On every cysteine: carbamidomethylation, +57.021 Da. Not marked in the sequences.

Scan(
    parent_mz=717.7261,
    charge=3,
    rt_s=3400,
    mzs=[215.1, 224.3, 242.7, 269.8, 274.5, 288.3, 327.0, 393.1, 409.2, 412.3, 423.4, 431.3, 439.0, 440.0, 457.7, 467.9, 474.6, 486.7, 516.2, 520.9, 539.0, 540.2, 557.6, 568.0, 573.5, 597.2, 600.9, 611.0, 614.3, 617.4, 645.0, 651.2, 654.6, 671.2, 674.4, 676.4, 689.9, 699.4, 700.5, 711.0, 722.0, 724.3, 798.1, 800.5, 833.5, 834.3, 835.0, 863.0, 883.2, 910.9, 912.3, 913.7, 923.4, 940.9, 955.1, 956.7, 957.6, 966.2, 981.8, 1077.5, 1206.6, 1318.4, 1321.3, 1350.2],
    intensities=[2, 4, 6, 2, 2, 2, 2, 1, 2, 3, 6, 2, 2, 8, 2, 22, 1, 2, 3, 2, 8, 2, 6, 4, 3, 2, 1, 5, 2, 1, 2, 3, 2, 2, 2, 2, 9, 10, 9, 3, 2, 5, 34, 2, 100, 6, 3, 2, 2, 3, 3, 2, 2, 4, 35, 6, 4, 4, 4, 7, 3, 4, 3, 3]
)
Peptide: ELSGVAFPAAIEELLHAEVR
How sure: almost certain
Mods: none; Molecular formula: C97H155N25O30; Calculated monoisotopic mass: 2150.1372 Da; Backbone bonds with an ion: 5 of 19; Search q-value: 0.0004; From protein: Threonine synthase (C8U37_11926, A0A2T5IDU3); Organism: Trichococcus patagoniensis; Observed mass: 2150.156 Da; Order taken from the database: E1-L2, S3-V5, F7-E12, E13-L15, H16-R20
Fragment matches: b5-H2O = 467.9; b6-H2O = 539.0; y5 = 611.0; y14++ = 798.1; y15++ = 833.5; y18++ = 955.1; y8 = 966.2

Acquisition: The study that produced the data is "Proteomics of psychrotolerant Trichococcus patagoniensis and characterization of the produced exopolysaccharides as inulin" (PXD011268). Origin (species): Trichococcus patagoniensis. Experimental condition: strain: DSM 18806T; material: cells; treatment: growth at 0 °C; extract: French press lysate, in-gel tryptic digest; fraction: gel slice b. The protease here was trypsin. Acquisition: CID on LTQ Orbitrap. Low-resolution MS/MS; allow 0.5 m/z on fragment masses.